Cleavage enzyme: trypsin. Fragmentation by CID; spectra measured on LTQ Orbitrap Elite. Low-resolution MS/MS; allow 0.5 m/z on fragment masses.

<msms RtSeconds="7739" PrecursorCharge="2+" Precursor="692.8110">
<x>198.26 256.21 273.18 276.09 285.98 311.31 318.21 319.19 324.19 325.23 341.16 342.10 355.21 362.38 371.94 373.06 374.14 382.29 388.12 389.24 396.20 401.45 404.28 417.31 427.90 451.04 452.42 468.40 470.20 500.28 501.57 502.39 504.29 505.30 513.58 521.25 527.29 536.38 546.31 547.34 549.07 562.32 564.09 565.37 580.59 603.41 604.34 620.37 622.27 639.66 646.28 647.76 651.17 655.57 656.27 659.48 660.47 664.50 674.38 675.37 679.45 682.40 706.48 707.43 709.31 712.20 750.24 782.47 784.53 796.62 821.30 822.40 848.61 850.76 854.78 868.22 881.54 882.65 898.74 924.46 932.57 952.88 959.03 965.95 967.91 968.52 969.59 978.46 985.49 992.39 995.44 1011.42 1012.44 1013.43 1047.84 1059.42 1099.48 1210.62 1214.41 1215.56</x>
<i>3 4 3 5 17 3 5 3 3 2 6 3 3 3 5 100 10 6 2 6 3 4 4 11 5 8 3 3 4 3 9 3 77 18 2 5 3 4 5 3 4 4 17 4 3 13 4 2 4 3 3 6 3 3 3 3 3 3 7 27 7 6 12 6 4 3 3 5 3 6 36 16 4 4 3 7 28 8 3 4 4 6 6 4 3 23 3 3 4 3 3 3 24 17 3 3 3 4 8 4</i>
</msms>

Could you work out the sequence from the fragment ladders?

Taking the precursor at m/z 692.8110 with its charge of 2+, we get a neutral mass of 1383.607 Da.

With water plus a proton (19.018) as the starting point, the y ladder from the C-terminus reads:
y2 276.09: +257.07 = tentatively A + W, or C(+57.02) + P, or E + K/Q, or R + T, order unknown
y3 373.06: +96.97 = P
y4 504.29: +131.23 = M
y5 603.41: +99.12 = V
y6 706.48: +103.07 = C
y7 821.30: +114.82 = D
y8 968.52: +147.22 = F
y9 1099.48: +130.96 = M
y10 1214.41: +114.93 = D
From the last y ion to the intact peptide (MH+): 170.20 = tentatively A + V, or G + L/I, order unknown

b series, N-terminal residue first, counted from a proton (1.007):
b 285.98: +284.97 = tentatively E + R, or V + W, order unknown
b 417.31: +131.33 = M
b 564.09: +146.78 = F
b 679.45: +115.36 = D
b 782.47: +103.02 = C
b 881.54: +99.07 = V
b 1012.44: +130.90 = M
b 1210.62: +198.18 = tentatively P + T, or V + V, order unknown
Going from the last b ion to the whole peptide (MH+ minus water): 155.98 = R

From b 1210.62, y 276.09 and the neutral mass: 101.09 = T

So far the sequence reads <gap 170.20>DMFDCVMPTR, with masses in place of the unread parts.

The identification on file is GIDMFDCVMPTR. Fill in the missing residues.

The gap of 170.20 is GI, calculated 170.106.
The whole peptide comes to 1383.599 Da, against 1383.607 measured.

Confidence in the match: firm, 99%
What each peak is:
276.09: y2
373.06: y3
504.29: y4
603.41: y5
706.48: y6
821.30: y7
968.52: y8
1099.48: y9
1214.41: y10
285.98: b3
417.31: b4
564.09: b5
679.45: b6
782.47: b7
881.54: b8
1012.44: b9
1210.62: b11
355.21: y3-H2O
546.31: b5-H2O
389.24: a4
536.38: a5
374.14: y3 M+1
505.30: y4 M+1
604.34: y5 M+1
707.43: y6 M+1
822.40: y7 M+1
882.65: b8 M+1
969.59: y8 M+1
1013.43: b9 M+1
1215.56: y10 M+1